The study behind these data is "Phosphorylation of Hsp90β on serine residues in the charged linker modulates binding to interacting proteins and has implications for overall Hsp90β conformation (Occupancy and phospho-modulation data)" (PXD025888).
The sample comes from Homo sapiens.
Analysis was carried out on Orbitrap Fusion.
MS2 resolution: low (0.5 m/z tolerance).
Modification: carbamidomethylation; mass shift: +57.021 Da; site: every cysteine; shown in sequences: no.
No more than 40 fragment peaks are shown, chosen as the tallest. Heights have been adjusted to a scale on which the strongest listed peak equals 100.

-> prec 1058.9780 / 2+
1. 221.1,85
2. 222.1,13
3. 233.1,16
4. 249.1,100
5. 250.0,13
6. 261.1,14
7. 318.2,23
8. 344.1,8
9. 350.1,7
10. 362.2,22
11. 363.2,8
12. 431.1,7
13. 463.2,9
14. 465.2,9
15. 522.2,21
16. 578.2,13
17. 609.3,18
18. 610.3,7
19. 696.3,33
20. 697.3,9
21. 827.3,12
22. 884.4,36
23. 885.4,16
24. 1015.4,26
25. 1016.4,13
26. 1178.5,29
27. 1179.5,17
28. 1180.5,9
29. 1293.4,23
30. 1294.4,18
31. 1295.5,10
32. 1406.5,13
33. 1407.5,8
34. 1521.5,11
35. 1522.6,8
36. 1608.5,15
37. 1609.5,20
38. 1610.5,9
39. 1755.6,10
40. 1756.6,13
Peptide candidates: {"TFIFSDLDYMGMSSGFYK[Label:13C(6)15N(2)]": "very high, 99%"}
Mods: a heavy SILAC label on K18 | Molecular formula: C92[13C]6H137N17[15N]2O29S2 | Theoretical neutral mass: 2115.9413 Da | Backbone bonds with an ion: 15 of 17 | Species: Homo sapiens
Ions assigned: 221.1 -> a2, 249.1 -> b2, 318.2 -> y2, 344.1 -> b3-H2O, 362.2 -> b3, 363.2 -> b3 isotope, 465.2 -> y3, 522.2 -> y4, 578.2 -> b5-H2O, 609.3 -> y5, 610.3 -> y5 isotope, 696.3 -> y6, 697.3 -> y6 isotope, 827.3 -> y7, 884.4 -> y8, 885.4 -> y8 isotope, 1015.4 -> y9, 1016.4 -> y9 isotope, 1178.5 -> y10, 1179.5 -> y10 isotope, 1293.4 -> y11, 1294.4 -> y11 isotope, 1406.5 -> y12, 1407.5 -> y12 isotope, 1521.5 -> y13, 1522.6 -> y13 isotope, 1608.5 -> y14, 1755.6 -> y15, 1756.6 -> y15 isotope